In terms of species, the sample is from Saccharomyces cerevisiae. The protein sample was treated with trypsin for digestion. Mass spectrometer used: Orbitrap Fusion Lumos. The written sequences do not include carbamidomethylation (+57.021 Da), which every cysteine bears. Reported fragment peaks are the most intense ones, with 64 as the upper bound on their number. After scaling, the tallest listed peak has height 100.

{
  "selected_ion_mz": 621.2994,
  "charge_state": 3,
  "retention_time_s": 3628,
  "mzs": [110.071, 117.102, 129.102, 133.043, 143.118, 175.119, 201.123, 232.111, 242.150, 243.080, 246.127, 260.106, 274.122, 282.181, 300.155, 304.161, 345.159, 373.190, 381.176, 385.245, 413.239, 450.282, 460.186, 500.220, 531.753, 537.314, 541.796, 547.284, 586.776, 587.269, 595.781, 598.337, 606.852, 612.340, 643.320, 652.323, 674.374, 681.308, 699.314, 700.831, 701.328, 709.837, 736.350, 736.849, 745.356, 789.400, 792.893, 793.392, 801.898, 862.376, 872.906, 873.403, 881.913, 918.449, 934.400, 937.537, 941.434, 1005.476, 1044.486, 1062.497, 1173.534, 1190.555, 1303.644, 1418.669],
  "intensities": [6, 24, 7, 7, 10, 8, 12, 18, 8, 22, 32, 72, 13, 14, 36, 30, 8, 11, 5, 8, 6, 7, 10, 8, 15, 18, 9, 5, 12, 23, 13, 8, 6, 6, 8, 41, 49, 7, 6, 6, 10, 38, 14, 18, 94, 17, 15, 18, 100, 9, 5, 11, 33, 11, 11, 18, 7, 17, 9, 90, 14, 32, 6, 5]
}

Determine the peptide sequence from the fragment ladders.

The neutral mass of the precursor (m/z 621.2994, 3+) is 1860.876 Da.

Here is the y series, read from the C-terminus and starting from water plus a proton (19.018):
y? 450.282: +431.264 = unidentified residues
y? 537.314: +87.032 = S
y? 674.374: +137.060 = H
y? 789.400: +115.026 = D
y? 918.449: +129.049 = E
y? 1005.476: +87.027 = S
y? 1062.497: +57.021 = G
y? 1190.555: +128.058 = Q
y? 1303.644: +113.089 = L/I
y? 1418.669: +115.025 = D
Delta mass, final y ion to intact peptide (MH+): 443.21 = unidentified residues

Beginning at a proton (1.007), read the b ions from the N-terminus:
b2 260.106: +259.099 = possibly C(+57.02) + V, or M + Q (order not shown)
b3 373.190: +113.084 = L/I

b 373.190 plus y 1418.669 differs from the neutral mass plus two protons by 71.03 = A

Reading, N- to C-terminus: {259.099}LADLQGSEDHS{431.264} (unresolved stretches are given as masses). Any L could be I.

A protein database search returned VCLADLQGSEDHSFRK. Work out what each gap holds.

Gap 259.099 -> VC(+57.02) (259.099)
Gap 431.264 -> FRK (431.264)
The whole peptide comes to 1860.879 Da, against 1860.876 measured.

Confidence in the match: very strong
Peak assignments: immonium H at 110.071 | y1-H2O at 129.102 | immonium C(cam) at 133.043 | a2 at 232.111 | LQ internal at 242.150 | CL-CO internal at 246.127 | b2 at 260.106 | CL internal at 274.122 | LAD internal at 300.155 | CLA internal at 345.159 | b3 at 373.190 | LADL internal at 413.239 | y3 at 450.282 | CLAD internal at 460.186 | y9²⁺ at 531.753 | y4 at 537.314 | y10-H2O²⁺ at 586.776 | y10-NH3²⁺ at 587.269 | y10²⁺ at 595.781 | y11-H2O²⁺ at 643.320 | y11²⁺ at 652.323 | y5 at 674.374 | y12-H2O²⁺ at 700.831 | y12-NH3²⁺ at 701.328 | y12²⁺ at 709.837 | y13-H2O²⁺ at 736.350 | y13-NH3²⁺ at 736.849 | y13²⁺ at 745.356 | y6 at 789.400 | y14-H2O²⁺ at 792.893 | y14-NH3²⁺ at 793.392 | y14²⁺ at 801.898 | y15-H2O²⁺ at 872.906 | y15-NH3²⁺ at 873.403 | y15²⁺ at 881.913 | y7 at 918.449 | y8 at 1005.476 | y9-H2O at 1044.486 | y9 at 1062.497 | y10-NH3 at 1173.534 | y10 at 1190.555 | y11 at 1303.644 | y12 at 1418.669